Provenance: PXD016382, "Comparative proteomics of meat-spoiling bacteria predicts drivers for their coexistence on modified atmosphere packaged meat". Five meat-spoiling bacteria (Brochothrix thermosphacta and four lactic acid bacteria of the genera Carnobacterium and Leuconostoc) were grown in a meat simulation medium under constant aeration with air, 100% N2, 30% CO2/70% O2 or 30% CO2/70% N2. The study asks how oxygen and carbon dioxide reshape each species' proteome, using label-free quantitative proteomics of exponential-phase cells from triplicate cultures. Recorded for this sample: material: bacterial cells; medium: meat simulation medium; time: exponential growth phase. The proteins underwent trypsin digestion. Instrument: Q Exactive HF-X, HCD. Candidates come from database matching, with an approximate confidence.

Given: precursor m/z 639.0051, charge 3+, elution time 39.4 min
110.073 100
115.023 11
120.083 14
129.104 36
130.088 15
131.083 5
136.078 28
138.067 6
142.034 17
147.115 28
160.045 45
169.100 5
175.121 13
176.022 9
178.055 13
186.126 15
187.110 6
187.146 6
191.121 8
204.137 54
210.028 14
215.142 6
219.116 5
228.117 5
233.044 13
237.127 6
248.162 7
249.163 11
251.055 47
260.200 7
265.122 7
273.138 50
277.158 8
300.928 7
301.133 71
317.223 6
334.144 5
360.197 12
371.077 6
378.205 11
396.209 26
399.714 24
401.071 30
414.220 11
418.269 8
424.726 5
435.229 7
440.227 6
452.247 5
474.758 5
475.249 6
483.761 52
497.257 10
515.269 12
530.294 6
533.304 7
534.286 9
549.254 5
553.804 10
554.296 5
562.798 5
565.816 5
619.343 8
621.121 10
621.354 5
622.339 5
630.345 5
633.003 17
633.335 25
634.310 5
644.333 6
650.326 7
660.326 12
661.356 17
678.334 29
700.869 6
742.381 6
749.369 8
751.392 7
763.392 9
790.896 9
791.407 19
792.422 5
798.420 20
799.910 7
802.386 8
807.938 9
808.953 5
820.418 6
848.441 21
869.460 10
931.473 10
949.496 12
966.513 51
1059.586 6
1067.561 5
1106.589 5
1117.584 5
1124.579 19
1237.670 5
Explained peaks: y1 (147.115), y2 (204.137), y3 (317.223), y4 (418.269), y5 (533.304), y6 (661.356), y7 (798.420), y7^2 (399.714), y8 (869.460), y8^2 (435.229), y9 (966.513), y9^2 (483.761), y10 (1067.561), y10^2 (534.286), y11 (1124.579), y11^2 (562.798), y12 (1237.670), y12^2 (619.343), y13^2 (700.869), y14^2 (751.392), y15^2 (807.938), b2 (301.133), b3 (414.220), b4 (515.269), b5 (678.334), b6^2 (396.209), b7 (848.441), b7^2 (424.726), b8 (949.496), b8^2 (475.249), b10 (1117.584), b13^2 (749.369), y1-H2O (129.104), y1-NH3 (130.088), y2-H2O (186.126), y2-NH3 (187.110), y6-NH3 (644.333), y9-H2O^2 (474.758), b4-H2O (497.257), b5-H2O (660.326), b8-H2O (931.473), b14-H2O^2 (790.896), a2 (273.138), p-H2O^3 (633.003), p-NH3^3 (633.335), int PA (169.100), int LT-CO (187.146), int LT (215.142), int TY-CO (237.127), int YL-CO (249.163), int TY (265.122), int YL (277.158), int YLT-H2O (360.197), int YLT (378.205), Imm-H (110.073), Imm-Y (136.078)
Peptide candidates:
1. HYLTYLGTPAHQDTIGK - 99%
Mods: none
Chemical formula: C87H131N23O26
Calculated mass: 1913.9636 Da
Share of listed intensity explained: 69%
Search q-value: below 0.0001
Precursor neutral mass: 1913.993 Da